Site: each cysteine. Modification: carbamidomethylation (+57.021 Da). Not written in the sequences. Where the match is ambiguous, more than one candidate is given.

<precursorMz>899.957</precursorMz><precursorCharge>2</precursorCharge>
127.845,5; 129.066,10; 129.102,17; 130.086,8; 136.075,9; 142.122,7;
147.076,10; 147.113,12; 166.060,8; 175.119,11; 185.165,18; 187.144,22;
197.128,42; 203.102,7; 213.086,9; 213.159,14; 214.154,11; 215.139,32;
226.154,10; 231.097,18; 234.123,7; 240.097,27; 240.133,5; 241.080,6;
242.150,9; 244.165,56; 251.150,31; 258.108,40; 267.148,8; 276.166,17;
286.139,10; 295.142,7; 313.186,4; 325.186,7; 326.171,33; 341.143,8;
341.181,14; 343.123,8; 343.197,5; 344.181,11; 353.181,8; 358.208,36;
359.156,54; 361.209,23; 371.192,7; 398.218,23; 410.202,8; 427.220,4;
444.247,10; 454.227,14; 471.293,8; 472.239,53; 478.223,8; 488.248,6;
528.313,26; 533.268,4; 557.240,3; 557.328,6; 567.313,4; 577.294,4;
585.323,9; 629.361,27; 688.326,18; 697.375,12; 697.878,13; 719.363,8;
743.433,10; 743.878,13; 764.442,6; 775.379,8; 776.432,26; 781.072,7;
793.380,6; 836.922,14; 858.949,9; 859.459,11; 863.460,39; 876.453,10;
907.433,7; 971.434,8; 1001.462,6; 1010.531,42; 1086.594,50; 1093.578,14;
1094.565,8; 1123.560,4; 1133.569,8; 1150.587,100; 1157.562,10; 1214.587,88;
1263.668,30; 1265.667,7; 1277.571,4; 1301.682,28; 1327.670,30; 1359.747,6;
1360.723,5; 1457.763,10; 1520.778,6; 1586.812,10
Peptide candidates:
1) ITEQIGM[Oxidation]FSFTGLNPK	0.99
PTMs: oxidation on M7; Formula: C81H127N19O25S; Monoisotopic mass: 1797.8971 Da; Bonds covered: 14 of 15; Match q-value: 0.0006; Protein: Aspartate aminotransferase, cytoplasmic (Got1, P05201); Taxon: Mus musculus; Observed mass: 1797.899 Da
Matched peaks: 147.113 y1, 244.165 y2, 358.208 y3, 471.293 y4, 528.313 y5, 629.361 y6, 776.432 y7, 863.460 y8, 1010.531 y9, 1157.562 y10, 1214.587 y11, 1327.670 y12, 215.139 b2, 344.181 b3, 472.239 b4, 585.323 b5, 129.102 y1-H2O, 130.086 y1-NH3, 226.154 y2-H2O, 341.181 y3-NH3, 1150.587 y11-CH4SO, 1263.668 y12-CH4SO, 719.363 y13-H2O(2+), 1520.778 y14-CH4SO, 197.128 b2-H2O, 326.171 b3-H2O, 454.227 b4-H2O, 567.313 b5-H2O, 187.144 a2, 444.247 a4, 557.328 a5, 325.186 internal-LNP, 341.143 internal-TEQ-H2O, 353.181 internal-EQI-H2O, 359.156 internal-TEQ, 371.192 internal-EQI

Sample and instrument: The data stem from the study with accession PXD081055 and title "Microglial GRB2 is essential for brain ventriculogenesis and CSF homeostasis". The sample analysed here came from Mus musculus. Enzymatic digestion was performed using trypsin. Recorded with HCD fragmentation (instrument: Q Exactive Plus).